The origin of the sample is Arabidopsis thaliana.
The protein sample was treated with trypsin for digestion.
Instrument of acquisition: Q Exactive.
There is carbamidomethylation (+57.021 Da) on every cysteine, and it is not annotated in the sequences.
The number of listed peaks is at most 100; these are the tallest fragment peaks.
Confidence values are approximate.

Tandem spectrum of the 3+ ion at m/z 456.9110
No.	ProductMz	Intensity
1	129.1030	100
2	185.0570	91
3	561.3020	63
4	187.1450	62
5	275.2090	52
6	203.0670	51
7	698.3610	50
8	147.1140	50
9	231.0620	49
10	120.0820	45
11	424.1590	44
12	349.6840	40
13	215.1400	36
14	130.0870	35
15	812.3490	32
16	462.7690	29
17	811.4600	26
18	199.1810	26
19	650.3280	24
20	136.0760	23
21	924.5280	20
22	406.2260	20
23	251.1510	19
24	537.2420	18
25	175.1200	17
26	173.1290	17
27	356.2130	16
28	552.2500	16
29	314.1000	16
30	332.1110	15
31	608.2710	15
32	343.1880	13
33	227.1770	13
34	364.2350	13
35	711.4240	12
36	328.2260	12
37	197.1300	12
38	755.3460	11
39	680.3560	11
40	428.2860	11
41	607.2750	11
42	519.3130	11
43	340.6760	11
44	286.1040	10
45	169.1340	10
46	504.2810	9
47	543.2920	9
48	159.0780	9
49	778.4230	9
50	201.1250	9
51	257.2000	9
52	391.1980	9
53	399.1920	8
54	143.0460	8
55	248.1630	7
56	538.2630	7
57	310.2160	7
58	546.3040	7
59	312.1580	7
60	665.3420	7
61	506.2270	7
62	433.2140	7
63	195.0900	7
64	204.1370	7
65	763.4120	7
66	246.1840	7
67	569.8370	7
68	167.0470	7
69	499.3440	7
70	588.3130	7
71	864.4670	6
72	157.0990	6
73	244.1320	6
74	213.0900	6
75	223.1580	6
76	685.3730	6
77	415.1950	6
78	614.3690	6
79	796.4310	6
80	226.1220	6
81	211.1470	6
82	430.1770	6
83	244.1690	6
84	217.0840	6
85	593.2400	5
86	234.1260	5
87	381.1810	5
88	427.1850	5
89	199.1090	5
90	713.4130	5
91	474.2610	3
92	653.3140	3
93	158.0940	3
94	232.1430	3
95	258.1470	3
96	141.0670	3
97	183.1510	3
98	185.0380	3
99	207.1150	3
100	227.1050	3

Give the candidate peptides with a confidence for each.
#1 DDTIILHGGGDKK (prob. 99%)

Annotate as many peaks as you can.
129.1030 y1-H2O; 130.0870 y1-NH3; 147.1140 y1; 203.0670 a2; 231.0620 b2; 244.1320 y5-NH3^2; 257.2000 y2-H2O; 275.2090 y2; 310.2160 internal TII-H2O; 314.1000 b3-H2O; 328.2260 internal TII; 332.1110 b3; 340.6760 y7-H2O^2; 349.6840 y7^2; 364.2350 internal ILH; 406.2260 y8^2; 427.1850 b4-H2O; 462.7690 y9^2; 504.2810 y5; 519.3130 y10^2; 543.2920 y6-H2O; 561.3020 y6; 569.8370 y11^2; 680.3560 y7-H2O; 698.3610 y7; 924.5280 y9